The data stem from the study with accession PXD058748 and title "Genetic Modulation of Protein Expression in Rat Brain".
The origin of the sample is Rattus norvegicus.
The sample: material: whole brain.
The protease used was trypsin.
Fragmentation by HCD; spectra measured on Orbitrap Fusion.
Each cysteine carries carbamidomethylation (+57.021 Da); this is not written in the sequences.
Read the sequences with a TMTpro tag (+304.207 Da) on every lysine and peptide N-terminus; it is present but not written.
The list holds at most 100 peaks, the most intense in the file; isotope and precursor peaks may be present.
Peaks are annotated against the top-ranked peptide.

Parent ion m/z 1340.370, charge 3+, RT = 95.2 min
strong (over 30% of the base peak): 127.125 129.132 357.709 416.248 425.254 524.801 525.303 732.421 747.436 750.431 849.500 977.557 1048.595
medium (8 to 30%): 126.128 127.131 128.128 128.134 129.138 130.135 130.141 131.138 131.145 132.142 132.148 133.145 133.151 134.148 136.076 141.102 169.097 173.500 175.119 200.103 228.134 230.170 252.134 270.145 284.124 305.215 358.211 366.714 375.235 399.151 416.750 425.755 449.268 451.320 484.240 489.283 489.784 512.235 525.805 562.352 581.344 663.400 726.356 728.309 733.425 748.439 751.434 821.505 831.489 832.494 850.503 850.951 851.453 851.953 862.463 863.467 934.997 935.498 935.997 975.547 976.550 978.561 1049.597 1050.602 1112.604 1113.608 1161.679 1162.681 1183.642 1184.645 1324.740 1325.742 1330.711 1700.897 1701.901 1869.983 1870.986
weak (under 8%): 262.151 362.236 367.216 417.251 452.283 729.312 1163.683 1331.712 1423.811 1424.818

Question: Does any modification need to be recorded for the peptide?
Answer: None.

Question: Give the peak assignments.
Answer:
126.128 → tag reporter
127.125 → tag reporter
127.131 → tag reporter
128.128 → tag reporter
128.134 → tag reporter
129.132 → tag reporter
129.138 → tag reporter
130.135 → tag reporter
130.141 → tag reporter
131.138 → tag reporter
131.145 → tag reporter
132.142 → tag reporter
132.148 → tag reporter
133.145 → tag reporter
133.151 → tag reporter
134.148 → tag reporter
136.076 → Y immonium
141.102 → int. PA-CO
169.097 → int. PA
175.119 → y1
200.103 → int. QA
228.134 → int. VQ
252.134 → int. PAT-H2O
262.151 → y2
270.145 → int. PAT
284.124 → int. PAD
305.215 → intact tag
362.236 → b1
375.235 → y3
399.151 → int. PADD
449.268 → b2
512.235 → int. PADDL
562.352 → b3
663.400 → b4
732.421 → b5-H2O
733.425 → b5-H2O 13C
747.436 → y7
748.439 → y7 13C
750.431 → b5
751.434 → b5 13C
821.505 → a6
831.489 → b6-H2O
832.494 → b6-H2O 13C
849.500 → b6
850.503 → b6 13C
850.951 → y16++
851.453 → y16++ 13C
851.953 → y16++ 13C2
862.463 → y8
863.467 → y8 13C
934.997 → y18++
935.498 → y18++ 13C
935.997 → y18++ 13C2
975.547 → y9
976.550 → y9 13C
977.557 → b7
978.561 → b7 13C
1048.595 → b8
1049.597 → b8 13C
1050.602 → b8 13C2
1112.604 → y10
1113.608 → y10 13C
1161.679 → b9
1162.681 → b9 13C
1163.683 → b9 13C2
1183.642 → y11
1324.740 → b10
1325.742 → b10 13C
1330.711 → y12
1331.712 → y12 13C
1423.811 → b11
1424.818 → b11 13C
1700.897 → y16
1701.901 → y16 13C

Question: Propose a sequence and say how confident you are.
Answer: GSITSVQAIYVPADDLTDPAPATTFAHLDATTVLSR (confidence 99%)

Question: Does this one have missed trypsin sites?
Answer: Missed sites: 0.

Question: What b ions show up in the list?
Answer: b1, b2, b3, b4, b5, b6, b7, b8, b9, b10 and b11.

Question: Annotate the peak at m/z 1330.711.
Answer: You are looking at y12 at m/z 1330.711, which corresponds to the last 12 residues (FAHLDATTVLSR), charge 1+.

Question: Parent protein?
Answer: ATP synthase F(1) complex catalytic subunit beta, mitochondrial (Atp5f1b, P10719), residues 352 to 387 (other genes whose proteins hold it: 1).